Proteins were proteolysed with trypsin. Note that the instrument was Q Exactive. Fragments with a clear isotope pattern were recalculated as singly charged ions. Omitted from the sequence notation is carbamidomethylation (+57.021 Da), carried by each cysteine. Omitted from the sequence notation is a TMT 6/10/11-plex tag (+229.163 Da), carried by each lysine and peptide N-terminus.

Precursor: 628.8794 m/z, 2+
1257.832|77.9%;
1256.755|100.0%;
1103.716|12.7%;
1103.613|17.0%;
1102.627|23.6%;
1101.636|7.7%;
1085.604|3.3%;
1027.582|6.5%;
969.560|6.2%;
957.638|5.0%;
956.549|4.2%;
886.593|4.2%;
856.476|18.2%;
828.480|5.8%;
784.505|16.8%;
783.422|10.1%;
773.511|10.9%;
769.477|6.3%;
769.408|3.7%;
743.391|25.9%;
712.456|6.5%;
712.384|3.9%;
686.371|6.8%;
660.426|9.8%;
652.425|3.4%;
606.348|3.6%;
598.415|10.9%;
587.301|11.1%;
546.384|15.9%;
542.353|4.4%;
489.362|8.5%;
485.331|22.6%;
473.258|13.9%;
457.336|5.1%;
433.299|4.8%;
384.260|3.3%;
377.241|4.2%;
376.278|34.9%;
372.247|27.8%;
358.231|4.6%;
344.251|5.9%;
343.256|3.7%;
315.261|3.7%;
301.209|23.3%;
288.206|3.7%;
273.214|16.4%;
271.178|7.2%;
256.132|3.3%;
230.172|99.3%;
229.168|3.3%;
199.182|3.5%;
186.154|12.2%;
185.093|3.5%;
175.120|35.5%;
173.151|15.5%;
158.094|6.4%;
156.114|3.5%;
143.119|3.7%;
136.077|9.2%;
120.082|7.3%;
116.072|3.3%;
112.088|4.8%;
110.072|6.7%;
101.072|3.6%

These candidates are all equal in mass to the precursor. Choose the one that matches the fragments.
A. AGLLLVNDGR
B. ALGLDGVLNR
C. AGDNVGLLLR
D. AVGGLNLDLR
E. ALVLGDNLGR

C, namely AGDNVGLLLR. b and y ion matches: 4 for A, 3 for B, 12 for C, 5 for D and 3 for E.

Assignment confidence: firm
Identified fragments: 112.09 = Imm-R-NH3 | 158.09 = y(1)-NH3 | 175.12 = y(1) | 230.17 = tag ion | 271.18 = y(2)-NH3 | 273.21 = a(1) | 288.21 = y(2) | 301.21 = b(1) | 358.23 = b(2) | 384.26 = y(3)-NH3 | 473.26 = b(3) | 587.30 = b(4) | 686.37 = b(5) | 743.39 = b(6) | 784.51 = y(7) | 828.48 = a(7) | 856.48 = b(7) | 956.55 = y(9) | 969.56 = b(8) | 1256.76 = p